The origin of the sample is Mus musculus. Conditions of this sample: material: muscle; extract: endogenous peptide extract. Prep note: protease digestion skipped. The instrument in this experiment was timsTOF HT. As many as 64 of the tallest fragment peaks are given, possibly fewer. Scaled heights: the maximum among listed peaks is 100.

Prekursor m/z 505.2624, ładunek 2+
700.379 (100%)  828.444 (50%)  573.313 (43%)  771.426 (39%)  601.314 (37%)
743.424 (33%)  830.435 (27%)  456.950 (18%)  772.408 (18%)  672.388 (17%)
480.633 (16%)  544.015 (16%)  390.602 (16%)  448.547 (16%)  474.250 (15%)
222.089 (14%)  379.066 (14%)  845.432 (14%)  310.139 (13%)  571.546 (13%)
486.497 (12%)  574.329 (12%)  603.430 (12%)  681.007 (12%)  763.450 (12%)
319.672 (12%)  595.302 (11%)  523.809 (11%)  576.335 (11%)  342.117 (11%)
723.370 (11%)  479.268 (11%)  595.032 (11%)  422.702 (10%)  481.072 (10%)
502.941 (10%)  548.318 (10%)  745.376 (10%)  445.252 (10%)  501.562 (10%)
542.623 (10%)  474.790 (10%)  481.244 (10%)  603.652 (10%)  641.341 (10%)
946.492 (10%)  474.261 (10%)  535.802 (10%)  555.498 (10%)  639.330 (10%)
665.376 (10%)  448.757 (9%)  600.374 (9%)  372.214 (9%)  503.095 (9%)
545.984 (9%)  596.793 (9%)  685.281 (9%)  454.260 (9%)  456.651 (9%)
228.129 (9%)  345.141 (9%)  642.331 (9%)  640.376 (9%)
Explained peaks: 310.139 y3, 763.450 y7, 601.314 b5, 700.379 b6, 771.426 b7, 828.444 b8, 672.388 a6, 743.424 a7
Candidate: MDRVVVAGY
How sure: high, 99%
Elemental formula: C44H72N12O13S | Calculated monoisotopic mass: 1008.5063 Da | Taxon: Mus musculus | Stretches of unproven order: M1-D2, R3-V5